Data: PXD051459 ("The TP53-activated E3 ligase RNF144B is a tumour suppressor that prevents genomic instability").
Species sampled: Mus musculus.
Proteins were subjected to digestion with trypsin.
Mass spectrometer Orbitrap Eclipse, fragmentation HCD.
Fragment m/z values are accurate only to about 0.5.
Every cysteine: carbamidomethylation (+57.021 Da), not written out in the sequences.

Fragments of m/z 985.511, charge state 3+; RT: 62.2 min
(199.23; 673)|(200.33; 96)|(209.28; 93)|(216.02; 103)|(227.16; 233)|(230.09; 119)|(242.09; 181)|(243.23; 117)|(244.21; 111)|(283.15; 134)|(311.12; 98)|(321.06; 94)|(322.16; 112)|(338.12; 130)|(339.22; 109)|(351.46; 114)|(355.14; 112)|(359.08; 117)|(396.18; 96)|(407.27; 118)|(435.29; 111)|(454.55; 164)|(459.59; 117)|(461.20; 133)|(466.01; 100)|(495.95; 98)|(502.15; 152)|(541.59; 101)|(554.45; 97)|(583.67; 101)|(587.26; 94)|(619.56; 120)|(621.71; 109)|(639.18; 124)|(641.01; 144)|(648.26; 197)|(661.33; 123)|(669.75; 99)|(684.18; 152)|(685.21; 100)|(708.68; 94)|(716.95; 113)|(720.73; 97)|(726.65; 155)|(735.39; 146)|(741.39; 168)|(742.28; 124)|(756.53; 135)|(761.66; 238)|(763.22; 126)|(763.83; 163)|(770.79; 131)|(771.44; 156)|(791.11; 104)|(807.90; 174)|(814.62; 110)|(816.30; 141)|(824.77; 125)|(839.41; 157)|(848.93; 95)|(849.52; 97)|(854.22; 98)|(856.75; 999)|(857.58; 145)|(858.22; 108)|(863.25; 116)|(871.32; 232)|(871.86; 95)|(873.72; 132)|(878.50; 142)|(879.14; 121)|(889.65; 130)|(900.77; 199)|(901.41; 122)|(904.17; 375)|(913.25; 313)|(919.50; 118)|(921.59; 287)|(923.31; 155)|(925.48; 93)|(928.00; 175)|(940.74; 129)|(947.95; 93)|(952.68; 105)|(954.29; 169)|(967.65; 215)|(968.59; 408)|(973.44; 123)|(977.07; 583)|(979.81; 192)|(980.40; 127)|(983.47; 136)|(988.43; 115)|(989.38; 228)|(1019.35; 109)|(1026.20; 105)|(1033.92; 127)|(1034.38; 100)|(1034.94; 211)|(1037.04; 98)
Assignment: LIQSTSEENQIPSHLPVCPSLQHIAR, 0.99
PTMs: only the fixed ones
Monoisotopic mass: 2953.5080 Da
Explained intensity: 25%
Backbone bonds with an ion: 8 of 25
Protein's organism: Mus musculus
Neutral mass: 2953.511 Da
Residues whose order the peaks leave open: S4-N9, S13-L15, P16-C18, P19-R26
Identified fragments: a2 (199.23) | b2 (227.16) | b3 (355.14) | y14^2+ (807.90) | b15^2+ (839.41) | y15^2+ (856.75) | b24^3+ or y16-18^2+ (904.17) | y16^2+ (913.25) | y8 (921.59) | y17^2+ (977.07)